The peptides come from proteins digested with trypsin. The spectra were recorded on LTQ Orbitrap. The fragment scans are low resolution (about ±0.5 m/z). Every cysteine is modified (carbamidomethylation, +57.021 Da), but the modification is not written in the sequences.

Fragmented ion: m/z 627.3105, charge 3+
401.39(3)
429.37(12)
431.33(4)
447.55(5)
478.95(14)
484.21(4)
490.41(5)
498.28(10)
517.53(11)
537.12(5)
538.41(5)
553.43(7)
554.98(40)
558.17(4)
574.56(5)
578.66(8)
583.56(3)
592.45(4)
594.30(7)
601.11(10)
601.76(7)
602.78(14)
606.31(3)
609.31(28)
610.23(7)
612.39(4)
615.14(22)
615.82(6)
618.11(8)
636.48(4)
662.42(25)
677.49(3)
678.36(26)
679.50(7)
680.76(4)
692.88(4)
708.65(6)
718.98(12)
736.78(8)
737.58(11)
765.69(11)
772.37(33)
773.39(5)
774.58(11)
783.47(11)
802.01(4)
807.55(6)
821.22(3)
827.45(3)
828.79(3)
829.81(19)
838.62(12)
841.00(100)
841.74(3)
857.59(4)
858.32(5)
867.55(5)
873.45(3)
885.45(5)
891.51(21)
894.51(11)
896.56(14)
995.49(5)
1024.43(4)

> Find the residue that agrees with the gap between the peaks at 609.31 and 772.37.
The two peaks differ by 163.06; this matches tyrosine (Y), residue mass 163.06.

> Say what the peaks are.
490.41 is y4 | 678.36 is y6 +GM | 894.51 is y8 +SE | 995.49 is y9 +T | 498.28 is y9++ | 554.98 is y10++ +L | 636.48 is y11++ +Y | 692.88 is y12++ +L | 774.58 is y13++ +Y | 838.62 is y14++ +Q | 609.31 is b5 | 772.37 is b6 +Y | 885.45 is b7 +L | 610.23 is b5 iso1 | 679.50 is y6 iso1 | 773.39 is b6 iso1

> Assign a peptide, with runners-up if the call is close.
GFQYLYLTSEGMETLK
Est. probability: 0.99

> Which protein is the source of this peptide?
Acetyl-CoA carboxylase (ACC1, Q00955), residues 1652 to 1667.

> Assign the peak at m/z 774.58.
mz=774.58; ion=y13++; description=the last 13 residues (YLYLTSEGMETLK), charge 2+

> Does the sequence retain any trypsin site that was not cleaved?
None present.

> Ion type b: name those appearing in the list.
b5, b6 and b7.